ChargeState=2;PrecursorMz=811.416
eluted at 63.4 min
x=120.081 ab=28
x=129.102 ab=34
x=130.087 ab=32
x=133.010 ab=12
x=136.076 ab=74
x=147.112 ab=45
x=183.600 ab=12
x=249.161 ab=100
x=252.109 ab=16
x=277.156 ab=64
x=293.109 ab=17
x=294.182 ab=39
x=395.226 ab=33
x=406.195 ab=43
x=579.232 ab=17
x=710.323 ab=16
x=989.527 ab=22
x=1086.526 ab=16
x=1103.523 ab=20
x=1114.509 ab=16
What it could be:
- LYEINHNTELTFK: 0.99
Elemental formula: C74H112N18O23
Theoretical neutral mass: 1620.8148 Da
Share of listed intensity explained: 82%
Source protein: Ribonuclease J (rnj, A0A0H2ZMS9)
Protein positions: 120-132
Organism: Streptococcus pneumoniae
Measured neutral mass: 1620.817 Da
Order taken from the database: L1-Y2, I4-E9
Peak annotations:
- 120.08: imm(F)
- 129.10: y1-H2O+
- 130.09: y1-NH3+
- 136.08: imm(Y)
- 147.11: y1+
- 249.16: a2+
- 252.11: internal NH
- 277.16: b2+
- 294.18: y2+
- 395.23: y3+
- 406.20: b3+
- 1086.53: y9-NH3+
- 1114.51: b9+

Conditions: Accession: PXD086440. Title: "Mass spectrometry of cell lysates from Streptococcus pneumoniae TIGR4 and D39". Species listed for the study: Streptococcus pneumoniae TIGR4 and Streptococcus pneumoniae D39. Recorded for this sample: strain: TIGR4; genotype: wild type; material: cell lysate; extract: size-exclusion fractions 4-5, >10 kDa, SDS-PAGE band. enzyme=trypsin. What were the spectra measured on? Q Exactive HF.